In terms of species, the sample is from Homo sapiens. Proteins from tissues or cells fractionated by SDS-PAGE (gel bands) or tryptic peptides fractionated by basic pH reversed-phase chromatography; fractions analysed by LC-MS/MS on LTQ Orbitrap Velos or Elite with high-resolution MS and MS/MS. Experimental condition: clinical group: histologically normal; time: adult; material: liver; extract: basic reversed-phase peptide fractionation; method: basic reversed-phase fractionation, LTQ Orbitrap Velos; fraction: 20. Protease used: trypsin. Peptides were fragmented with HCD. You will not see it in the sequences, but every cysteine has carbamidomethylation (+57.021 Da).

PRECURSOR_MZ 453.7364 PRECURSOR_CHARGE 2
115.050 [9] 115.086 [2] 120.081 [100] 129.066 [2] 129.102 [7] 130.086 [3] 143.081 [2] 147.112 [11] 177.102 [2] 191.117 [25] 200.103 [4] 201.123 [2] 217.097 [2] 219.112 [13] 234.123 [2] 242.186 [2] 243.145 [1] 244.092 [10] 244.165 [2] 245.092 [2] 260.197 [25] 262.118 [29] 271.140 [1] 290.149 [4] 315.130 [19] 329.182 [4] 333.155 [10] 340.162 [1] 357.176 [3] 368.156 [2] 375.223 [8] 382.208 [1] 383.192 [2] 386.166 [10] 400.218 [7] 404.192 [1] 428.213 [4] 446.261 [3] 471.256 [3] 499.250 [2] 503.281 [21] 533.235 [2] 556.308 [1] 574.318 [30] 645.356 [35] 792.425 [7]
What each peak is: 147.112 y1+ | 260.197 y2+ | 375.223 y3+ | 446.261 y4+ | 503.281 y5+ | 574.318 y6+ | 645.356 y7+ | 792.425 y8+ | 115.050 b1+ | 262.118 b2+ | 333.155 b3+ | 404.192 b4+ | 129.102 y1-H2O+ | 130.086 y1-NH3+ | 242.186 y2-H2O+ | 556.308 y6-H2O+ | 234.123 a2+ | 115.086 int. AA-CO | 129.066 int. AG | 143.081 int. AA | 191.117 int. FA-CO | 200.103 int. AAG | 219.112 int. FA | 244.092 int. GAD | 271.140 int. AAGA | 290.149 int. FAA | 315.130 int. AGAD | 357.176 int. GADI | 120.081 immonium F
Candidate: [Carbamyl]-AFAAGADIK
Match confidence: 99%
Formula: C40H63N11O13
Precursor mass error: -2.7 ppm
Backbone bonds with an ion: 8 of 8
Source protein: Enoyl-CoA hydratase, mitochondrial (ECHS1, P30084)
Residues: 93-101
Taxon: Homo sapiens
Precursor neutral mass: 905.458 Da